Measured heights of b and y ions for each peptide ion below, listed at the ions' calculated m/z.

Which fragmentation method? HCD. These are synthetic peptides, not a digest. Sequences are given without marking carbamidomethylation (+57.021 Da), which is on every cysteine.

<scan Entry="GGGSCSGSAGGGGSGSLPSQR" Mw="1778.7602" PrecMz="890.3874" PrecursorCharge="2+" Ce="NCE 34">
<peak_mz>175.119 487.262 744.400 1002.496 1059.518 1130.555 1217.587 1274.608 1361.640</peak_mz>
<intensity>46 93 41 30 100 38 18 36 20</intensity>
<ann>"y1" "y4" "y7" "y11" "y12" "y13" "y14" "y15" "y16"</ann>
</scan>

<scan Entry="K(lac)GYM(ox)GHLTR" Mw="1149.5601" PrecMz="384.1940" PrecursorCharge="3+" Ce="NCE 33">
<peak_mz>175.119 258.145 263.658 276.167 292.169 313.136 365.687 389.251 421.208 447.219 475.729 526.310 583.331 625.265 730.366</peak_mz>
<intensity>77 14 33 43 21 2 19 85 16 10 10 25 100 2 16</intensity>
<ann>"y1" "b2" "y4++" "y2" "y5++" "b5++" "y6++" "y3" "b3" "y7++" "y8++" "y4" "y5" "b5" "y6"</ann>
</scan>

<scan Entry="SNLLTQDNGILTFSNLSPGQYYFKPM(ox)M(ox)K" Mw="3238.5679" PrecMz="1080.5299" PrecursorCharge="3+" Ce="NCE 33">
<peak_mz>147.113 202.082 294.148 315.166 428.250 441.184 529.298 538.236 666.331 711.333 754.849 772.384 813.400 976.463 1092.529 1139.526 1177.582 1421.659 1508.691 1621.775</peak_mz>
<intensity>2 100 6 60 7 2 4 27 10 9 3 2 3 6 3 4 2 15 7 2</intensity>
<ann>"y1" "b2" "y2" "b3" "b4" "y3" "b5" "y4" "y5" "y11++" "y12++" "b7" "y6" "y7" "y18++" "y8" "y20++" "y11" "y12" "y13"</ann>
</scan>

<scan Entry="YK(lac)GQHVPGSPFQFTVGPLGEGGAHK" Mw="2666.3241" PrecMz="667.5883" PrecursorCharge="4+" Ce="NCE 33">
<peak_mz>147.113 211.108 284.172 328.162 341.186 343.666 355.209 364.187 375.189 384.704 393.201 412.230 421.208 433.230 441.727 461.741 466.898 469.252 511.275 513.754 515.921 549.267 549.604 561.799 562.280 598.294 628.320 635.814 655.316 686.326 699.844 768.400 773.378 785.394 795.394 821.423 823.902 864.939 865.453 882.447 893.450 901.947 922.474 939.468 941.976 991.510 1021.543 1026.500 1122.590 1128.558 1252.638 1269.659 1270.621 1397.717 1398.680 1544.786 1545.749</peak_mz>
<intensity>9 1 13 2 1 39 3 19 3 1 17 5 3 26 1 24 2 22 6 21 1 8 3 3 16 8 1 16 64 41 29 23 11 64 3 5 5 2 64 2 3 3 100 5 18 2 32 30 19 2 1 11 16 2 5 1 1</intensity>
<ann>"y1" "b3++" "y2" "y7++" "y11+++" "b5++" "y3" "b2" "b10+++" "y8++" "b6++" "y4" "b3" "y9++" "b7++" "y10++" "b12+++" "y5" "y11++" "b9++" "b13+++" "b4" "b14+++" "y12++" "b10++" "y6" "y19+++" "b11++" "y7" "b5" "b12++" "y8" "b13++" "b6" "b23+++" "y16++" "b14++" "y17++" "y9" "b7" "y18++" "b16++" "y10" "b8" "y19++" "y20++" "y11" "b9" "y12" "b21++" "y24++" "y13" "b11" "y14" "b12" "y15" "b13"</ann>
</scan>

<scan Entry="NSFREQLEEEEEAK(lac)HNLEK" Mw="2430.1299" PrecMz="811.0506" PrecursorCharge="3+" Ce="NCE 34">
<peak_mz>147.113 202.082 276.155 389.239 438.222 456.251 502.743 503.282 567.265 640.341 762.353 840.457 875.437 911.495 1004.480 1021.956 1040.537 1115.535 1133.522 1143.019 1169.580 1262.565 1391.607 1427.665 1791.803</peak_mz>
<intensity>74 20 29 17 14 21 15 35 16 74 63 36 61 31 100 59 45 17 57 20 28 38 31 20 17</intensity>
<ann>"y1" "b2" "y2" "y3" "b7++" "y7++" "b8++" "y4" "b9++" "y5" "b6" "y6" "b7" "y7" "b8" "b16++" "y8" "y17++" "b9" "b18++" "y9" "b10" "b11" "y11" "b14"</ann>
</scan>

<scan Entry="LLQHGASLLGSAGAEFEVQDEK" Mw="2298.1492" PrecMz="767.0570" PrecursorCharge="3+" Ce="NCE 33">
<peak_mz>147.113 227.175 276.155 355.234 374.180 391.182 410.737 467.279 492.293 495.790 519.241 539.306 574.825 603.336 618.309 620.352 707.383 747.352 820.468 894.420 933.552 990.573 1023.463 1077.605 1094.500 1148.642 1151.521 1205.664 1222.559 1276.701 1309.591 1366.612 1405.743</peak_mz>
<intensity>33 11 27 4 3 39 12 7 9 9 54 10 4 10 69 24 41 56 88 100 44 31 61 19 31 9 93 11 19 5 6 17 11</intensity>
<ann>"y1" "b2" "y2" "b3" "y6++" "y3" "b8++" "b9++" "b4" "b10++" "y4" "b11++" "b12++" "b13++" "y5" "b6" "b7" "y6" "b8" "y7" "b9" "b10" "y8" "b11" "y9" "b12" "y10" "b13" "y11" "b14" "y12" "y13" "b15"</ann>
</scan>

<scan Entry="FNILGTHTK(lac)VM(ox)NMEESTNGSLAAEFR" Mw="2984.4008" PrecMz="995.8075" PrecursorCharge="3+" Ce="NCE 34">
<peak_mz>175.119 226.119 262.119 322.187 375.203 522.267 593.304 793.420 850.442 964.485 1065.532 1084.579 1152.564 1183.647 1281.607</peak_mz>
<intensity>98 13 100 54 28 25 42 30 37 28 29 17 68 18 33</intensity>
<ann>"y1" "y3++" "b2" "y2" "b3" "y4" "y5" "y7" "y8" "y9" "y10" "b9" "y11" "b10" "y12"</ann>
</scan>

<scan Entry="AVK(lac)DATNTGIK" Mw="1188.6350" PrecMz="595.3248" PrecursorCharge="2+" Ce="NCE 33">
<peak_mz>147.113 171.113 260.197 317.218 371.229 418.266 486.256 510.272 532.309 557.293 559.806 633.357 704.394 819.421 873.431 1019.537 1118.605</peak_mz>
<intensity>12 16 2 9 13 10 2 30 10 1 5 19 40 100 2 66 1</intensity>
<ann>"y1" "b2" "y2" "y3" "b3" "y4" "b4" "y9++" "y5" "b5" "y10++" "y6" "y7" "y8" "b8" "y9" "y10"</ann>
</scan>

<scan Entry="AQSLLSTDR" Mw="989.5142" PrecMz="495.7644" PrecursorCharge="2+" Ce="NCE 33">
<peak_mz>175.119 200.103 287.135 290.146 296.158 391.194 400.219 478.226 591.310 704.394 791.426 919.484</peak_mz>
<intensity>18 32 11 1 1 5 1 32 39 20 100 1</intensity>
<ann>"y1" "b2" "b3" "y2" "y5++" "y3" "b4" "y4" "y5" "y6" "y7" "y8"</ann>
</scan>

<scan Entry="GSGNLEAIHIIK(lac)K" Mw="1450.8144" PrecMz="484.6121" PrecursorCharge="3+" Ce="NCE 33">
<peak_mz>145.061 147.113 316.125 347.229 355.732 412.274 429.209 447.792 460.313 512.313 568.856 573.397 625.877 654.388 710.456 823.540 894.577 1023.620 1136.704</peak_mz>
<intensity>66 32 5 87 89 23 3 44 75 42 28 68 10 19 100 27 42 31 6</intensity>
<ann>"b2" "y1" "b4" "y2" "y5++" "y6++" "b5" "y7++" "y3" "y8++" "y9++" "y4" "y10++" "y11++" "y5" "y6" "y7" "y8" "y9"</ann>
</scan>

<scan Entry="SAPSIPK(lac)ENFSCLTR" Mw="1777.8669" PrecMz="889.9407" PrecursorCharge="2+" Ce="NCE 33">
<peak_mz>159.076 175.119 256.129 276.167 343.161 389.251 456.245</peak_mz>
<intensity>31 100 49 27 93 21 28</intensity>
<ann>"b2" "y1" "b3" "y2" "b4" "y3" "b5"</ann>
</scan>